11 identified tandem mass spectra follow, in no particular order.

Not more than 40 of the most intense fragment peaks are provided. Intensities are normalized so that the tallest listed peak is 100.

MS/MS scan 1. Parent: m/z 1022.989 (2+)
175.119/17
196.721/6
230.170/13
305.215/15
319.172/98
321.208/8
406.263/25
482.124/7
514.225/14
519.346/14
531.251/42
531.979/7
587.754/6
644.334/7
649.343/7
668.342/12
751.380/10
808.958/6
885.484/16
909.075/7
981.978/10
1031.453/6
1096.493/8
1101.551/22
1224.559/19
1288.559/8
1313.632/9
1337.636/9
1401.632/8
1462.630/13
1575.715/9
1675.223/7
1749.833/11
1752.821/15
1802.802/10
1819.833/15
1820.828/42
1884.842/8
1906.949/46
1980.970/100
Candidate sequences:
1) [+304.2071]-TLC[+45.9877]M[+15.9949]ESEQILPDGSR: 90%
Ion assignments:
175.119	y1
319.172	y3
531.251	y5
644.334	y6
885.484	y8
1101.551	y10
406.263	b1
519.346	b2
668.342	b3
1031.453	b6
1288.559	b8
1401.632	b9
514.225	y5-NH3
1313.632	y12-CH4SO
1462.630	y13-CH4SO
1575.715	y14-CH4SO
751.380	b4-CH4SO
1096.493	b7-CH4SO
1224.559	b8-CH4SO
1337.636	b9-CH4SO
305.215	intact tag

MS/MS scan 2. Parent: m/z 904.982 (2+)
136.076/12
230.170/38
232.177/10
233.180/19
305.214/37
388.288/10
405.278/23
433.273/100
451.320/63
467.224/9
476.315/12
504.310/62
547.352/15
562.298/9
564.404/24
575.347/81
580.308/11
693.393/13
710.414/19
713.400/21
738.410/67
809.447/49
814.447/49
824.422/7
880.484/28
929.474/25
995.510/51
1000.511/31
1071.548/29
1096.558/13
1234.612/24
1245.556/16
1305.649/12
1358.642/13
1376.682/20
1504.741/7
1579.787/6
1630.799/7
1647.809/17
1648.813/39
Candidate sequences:
1) [+304.2071]-QAAYAADTC[+45.9877]LK[+304.2071]: 90%
From protein: Collagen alpha-1(XVII) chain (Col17a1, Q07563) | Location: 394-404
Ion assignments:
451.320	y1
564.404	y2
713.400	y3
814.447	y4
929.474	y5
1000.511	y6
1071.548	y7
1234.612	y8
1305.649	y9
1376.682	y10
433.273	b1
504.310	b2
575.347	b3
738.410	b4
809.447	b5
880.484	b6
995.510	b7
1096.558	b8
1245.556	b9
1358.642	b10
405.278	a1
476.315	a2
547.352	a3
710.414	a4
136.076	imm(Y)
305.214	intact tag

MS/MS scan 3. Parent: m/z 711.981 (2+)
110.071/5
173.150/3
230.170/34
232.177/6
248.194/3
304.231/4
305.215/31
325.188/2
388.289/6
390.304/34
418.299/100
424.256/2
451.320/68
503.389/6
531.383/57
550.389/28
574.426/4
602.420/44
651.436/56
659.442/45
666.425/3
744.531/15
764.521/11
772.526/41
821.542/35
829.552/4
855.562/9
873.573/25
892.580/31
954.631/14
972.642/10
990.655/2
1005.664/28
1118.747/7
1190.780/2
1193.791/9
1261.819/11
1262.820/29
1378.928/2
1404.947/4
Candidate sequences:
1) [TMTpro]-LLAGITVK[TMTpro]: 99%
Mods: a TMTpro tag on the N-terminus and a TMTpro tag on K8 | Chemical formula: C54[13C]14H121N11[15N]4O16 | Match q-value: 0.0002 | From protein: Titin (Ttn, A2ASS6) | Location: 15485-15492
Ion assignments:
451.320	y1
550.389	y2
651.436	y3
764.521	y4
821.542	y5
892.580	y6
1005.664	y7
418.299	b1
531.383	b2
602.420	b3
659.442	b4
772.526	b5
873.573	b6
972.642	b7
855.562	b6-H2O
954.631	b7-H2O
390.304	a1
503.389	a2
574.426	a3
744.531	a5
305.215	intact tag

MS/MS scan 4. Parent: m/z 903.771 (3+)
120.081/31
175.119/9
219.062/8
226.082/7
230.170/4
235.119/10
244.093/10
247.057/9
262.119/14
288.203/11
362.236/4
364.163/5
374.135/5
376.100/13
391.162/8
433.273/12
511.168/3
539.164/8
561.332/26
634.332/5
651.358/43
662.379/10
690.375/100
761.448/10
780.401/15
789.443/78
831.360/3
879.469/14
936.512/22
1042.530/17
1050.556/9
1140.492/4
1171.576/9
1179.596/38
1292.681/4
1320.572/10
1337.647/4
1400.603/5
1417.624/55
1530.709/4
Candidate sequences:
1) [+304.2071]-GAQEVFNELPC[+45.9877]EYVEPHELR: 90%
From protein: Alpha-aminoadipic semialdehyde synthase, mitochondrial (Aass, Q99K67) | Location: 230-249
Ion assignments:
175.119	y1
288.203	y2
651.358	y5
780.401	y6
879.469	y7
1042.530	y8
1171.576	y9
1320.572	y10
1417.624	y11
1530.709	y12
362.236	b1
433.273	b2
561.332	b3
690.375	b4
789.443	b5
936.512	b6
1050.556	b7
1179.596	b8
1292.681	b9
634.332	y5-NH3
1400.603	y11-NH3
662.379	a4
761.448	a5
219.062	int. PC[+45.9877]-CO
226.082	int. NE-H2O
235.119	int. PH
244.093	int. NE
247.057	int. PC[+45.9877]
262.119	int. FN
364.163	int. EPH
376.100	int. PC[+45.9877]E
391.162	int. FNE
539.164	int. PC[+45.9877]EY
120.081	imm(F)

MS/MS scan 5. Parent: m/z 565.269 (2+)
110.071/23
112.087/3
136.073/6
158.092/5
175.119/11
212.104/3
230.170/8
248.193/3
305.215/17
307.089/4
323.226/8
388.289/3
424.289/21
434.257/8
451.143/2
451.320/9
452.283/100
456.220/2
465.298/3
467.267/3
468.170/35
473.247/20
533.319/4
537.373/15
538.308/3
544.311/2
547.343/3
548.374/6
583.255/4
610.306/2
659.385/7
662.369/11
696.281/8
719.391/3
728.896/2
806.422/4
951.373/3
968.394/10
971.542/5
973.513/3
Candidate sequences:
1) [+304.2071]-ELDGSC[+45.9877]R: 90%
From protein: Dipeptidase 1 (Dpep1, P31428) | Location: 372-378
Ion assignments:
175.119	y1
468.170	y4
696.281	y6
434.257	b1
547.343	b2
662.369	b3
719.391	b4
806.422	b5
158.092	y1-NH3
307.089	y2-NH3
451.143	y4-NH3
112.087	imm(R-NH3)
305.215	intact tag

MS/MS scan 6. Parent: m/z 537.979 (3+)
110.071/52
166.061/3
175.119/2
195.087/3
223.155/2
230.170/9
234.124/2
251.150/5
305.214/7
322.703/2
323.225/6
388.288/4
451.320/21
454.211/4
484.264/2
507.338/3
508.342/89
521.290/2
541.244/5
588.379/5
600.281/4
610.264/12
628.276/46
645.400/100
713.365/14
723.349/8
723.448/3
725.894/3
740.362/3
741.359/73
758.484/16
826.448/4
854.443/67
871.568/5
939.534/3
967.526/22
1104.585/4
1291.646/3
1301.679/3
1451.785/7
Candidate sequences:
1) [+304.2071]-C[+45.9877]SSILLHGK[+304.2071]: 90%
From protein: Sodium/potassium-transporting ATPase subunit alpha-1 (Atp1a1, Q8VDN2) | Location: 518-526
Ion assignments:
451.320	y1
508.342	y2
645.400	y3
758.484	y4
871.568	y5
454.211	b1
541.244	b2
628.276	b3
741.359	b4
854.443	b5
967.526	b6
1104.585	b7
610.264	b3-H2O
723.349	b4-H2O
600.281	a3
713.365	a4
826.448	a5
939.534	a6
195.087	int. HG
223.155	int. LH-CO
251.150	int. LH
110.071	imm(H)
305.214	intact tag

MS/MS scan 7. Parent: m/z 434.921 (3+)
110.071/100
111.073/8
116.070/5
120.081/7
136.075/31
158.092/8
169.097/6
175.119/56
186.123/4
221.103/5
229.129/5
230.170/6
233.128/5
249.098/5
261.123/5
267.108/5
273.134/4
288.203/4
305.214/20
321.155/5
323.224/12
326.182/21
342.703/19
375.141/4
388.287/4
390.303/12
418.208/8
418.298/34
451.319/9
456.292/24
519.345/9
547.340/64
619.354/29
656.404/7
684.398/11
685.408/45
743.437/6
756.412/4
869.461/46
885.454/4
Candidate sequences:
1) [TMTpro]-LEHYLPAR: 99%
Mods: a TMTpro tag on the N-terminus | Chemical formula: C54[13C]7H96N14[15N]2O15 | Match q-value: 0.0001 | From protein: Tyrosine-protein phosphatase non-receptor type 13 (Ptpn13, Q64512) | Location: 719-726
Ion assignments:
175.119	y1
456.292	y4
619.354	y5
756.412	y6
885.454	y7
418.298	b1
547.340	b2
684.398	b3
342.703	b3++
158.092	y1-NH3
229.129	y2-NH3
326.182	y3-NH3
390.303	a1
519.345	a2
656.404	a3
169.097	int. PA
249.098	int. EH-H2O
267.108	int. EH
110.071	imm(H)
136.075	imm(Y)
305.214	intact tag
111.073	imm(H) M+1

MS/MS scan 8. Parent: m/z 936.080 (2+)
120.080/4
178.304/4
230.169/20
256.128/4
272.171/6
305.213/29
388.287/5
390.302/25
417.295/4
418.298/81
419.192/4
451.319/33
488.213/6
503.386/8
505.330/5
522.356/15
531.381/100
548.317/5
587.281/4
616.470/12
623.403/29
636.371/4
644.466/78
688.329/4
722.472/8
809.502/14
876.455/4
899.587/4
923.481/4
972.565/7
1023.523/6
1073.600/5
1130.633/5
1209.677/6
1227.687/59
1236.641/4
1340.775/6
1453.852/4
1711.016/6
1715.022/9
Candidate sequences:
1) [TMTpro]-LLLPGTYSVTAK[TMTpro]: 99%
Mods: a TMTpro tag on the N-terminus and a TMTpro tag on K12 | Chemical formula: C75[13C]14H149N15[15N]4O23 | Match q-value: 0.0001 | From protein: Carboxypeptidase N catalytic chain (Cpn1, Q9JJN5) | Location: 379-390
Ion assignments:
451.319	y1
522.356	y2
623.403	y3
722.472	y4
809.502	y5
972.565	y6
1130.633	y8
1227.687	y9
1340.775	y10
1453.852	y11
418.298	b1
531.381	b2
644.466	b3
899.587	b6
505.330	y2-NH3
1209.677	y9-H2O
390.302	a1
503.386	a2
616.470	a3
256.128	int. PGT
419.192	int. PGTY
305.213	intact tag

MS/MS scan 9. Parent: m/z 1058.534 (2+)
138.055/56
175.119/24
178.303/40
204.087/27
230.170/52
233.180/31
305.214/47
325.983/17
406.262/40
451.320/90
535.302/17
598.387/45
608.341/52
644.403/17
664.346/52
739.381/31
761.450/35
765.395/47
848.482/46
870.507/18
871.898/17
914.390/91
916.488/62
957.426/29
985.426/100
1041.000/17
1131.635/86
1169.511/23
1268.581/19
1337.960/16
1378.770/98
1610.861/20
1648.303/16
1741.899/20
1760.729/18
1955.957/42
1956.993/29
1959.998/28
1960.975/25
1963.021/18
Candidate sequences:
1) [+304.2071]-TEETC[+45.9877]APSVSYFK[+304.2071]: 90%
From protein: G1/S-specific cyclin-D1 (Ccnd1, P25322) | Location: 34-46
Ion assignments:
451.320	y1
598.387	y2
761.450	y3
848.482	y4
1131.635	y7
406.262	b1
535.302	b2
664.346	b3
765.395	b4
914.390	b5
985.426	b6
1169.511	b8
1268.581	b9
957.426	a6
305.214	intact tag

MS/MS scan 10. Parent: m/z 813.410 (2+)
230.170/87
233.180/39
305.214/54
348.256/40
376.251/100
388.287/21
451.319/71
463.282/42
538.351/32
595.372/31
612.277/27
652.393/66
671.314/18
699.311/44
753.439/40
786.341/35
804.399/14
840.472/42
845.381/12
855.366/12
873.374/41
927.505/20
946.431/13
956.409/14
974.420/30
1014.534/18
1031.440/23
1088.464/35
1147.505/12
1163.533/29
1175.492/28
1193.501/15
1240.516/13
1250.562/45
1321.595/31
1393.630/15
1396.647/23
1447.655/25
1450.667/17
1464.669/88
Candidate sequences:
1) [+304.2071]-ASC[+45.9877]SSSTGGSK[+304.2071]: 90%
From protein: Glycogen [starch] synthase, muscle (Gys1, Q9Z1E4) | Location: 697-707
Ion assignments:
451.319	y1
538.351	y2
595.372	y3
652.393	y4
753.439	y5
840.472	y6
927.505	y7
1014.534	y8
1163.533	y9
1250.562	y10
376.251	b1
463.282	b2
612.277	b3
699.311	b4
786.341	b5
873.374	b6
974.420	b7
1031.440	b8
1088.464	b9
1175.492	b10
855.366	b6-H2O
956.409	b7-H2O
348.256	a1
671.314	a4
845.381	a6
946.431	a7
1147.505	a10
804.399	p-H2O++
305.214	intact tag

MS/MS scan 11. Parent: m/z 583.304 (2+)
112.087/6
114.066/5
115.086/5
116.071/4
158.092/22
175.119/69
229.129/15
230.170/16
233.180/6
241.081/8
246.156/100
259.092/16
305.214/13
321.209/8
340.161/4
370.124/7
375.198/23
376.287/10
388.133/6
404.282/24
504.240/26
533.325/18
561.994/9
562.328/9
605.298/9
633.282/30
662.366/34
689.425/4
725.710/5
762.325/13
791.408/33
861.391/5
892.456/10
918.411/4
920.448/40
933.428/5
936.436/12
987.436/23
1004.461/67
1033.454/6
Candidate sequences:
1) [TMTpro]-VEEEEAR: 99%
Mods: a TMTpro tag on the N-terminus | Chemical formula: C42[13C]7H81N11[15N]2O19 | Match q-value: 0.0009 | From protein: Envoplakin (Evpl, Q9D952) | Location: 1417-1423
Ion assignments:
175.119	y1
246.156	y2
375.198	y3
504.240	y4
633.282	y5
762.325	y6
404.282	b1
533.325	b2
662.366	b3
791.408	b4
920.448	b5
158.092	y1-NH3
229.129	y2-NH3
376.287	a1
892.456	a5
241.081	int. EE-H2O
259.092	int. EE
370.124	int. EEE-H2O
388.133	int. EEE
112.087	imm(R-NH3)
305.214	intact tag

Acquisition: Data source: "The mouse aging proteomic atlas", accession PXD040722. Derived from Mus musculus. enzyme=trypsin. MS used: Orbitrap Fusion Lumos.